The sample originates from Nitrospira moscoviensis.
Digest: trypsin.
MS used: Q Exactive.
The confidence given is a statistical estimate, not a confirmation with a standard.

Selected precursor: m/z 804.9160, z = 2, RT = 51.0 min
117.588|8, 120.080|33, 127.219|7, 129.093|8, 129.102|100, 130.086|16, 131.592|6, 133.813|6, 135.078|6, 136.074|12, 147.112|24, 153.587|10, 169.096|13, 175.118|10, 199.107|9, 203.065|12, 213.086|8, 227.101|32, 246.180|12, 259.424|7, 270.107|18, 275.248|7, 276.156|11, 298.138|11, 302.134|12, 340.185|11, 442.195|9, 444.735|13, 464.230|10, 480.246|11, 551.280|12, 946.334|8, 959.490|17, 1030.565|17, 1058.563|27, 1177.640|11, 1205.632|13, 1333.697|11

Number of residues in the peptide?
A total of 14 residues.

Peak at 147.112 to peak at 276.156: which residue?
Gap: 129.044 | Match: glutamate (E) | Residue mass: 129.043

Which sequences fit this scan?
  SYGRPVVEAVFQEK (99%)

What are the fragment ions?
* 120.08 = F immonium
* 129.10 = y1-H2O
* 130.09 = y1-NH3
* 136.07 = Y immonium
* 147.11 = y1
* 276.16 = y2
* 444.74 = b8++
* 464.23 = b4
* 480.25 = b9++
* 551.28 = y4
* 959.49 = b9
* 1030.57 = y9-H2O
* 1058.56 = b10
* 1177.64 = a11
* 1205.63 = b11
* 1333.70 = b12

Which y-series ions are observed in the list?
y1, y2 and y4.

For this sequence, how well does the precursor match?
Expected m/z 804.9227; deviation -8.3 ppm.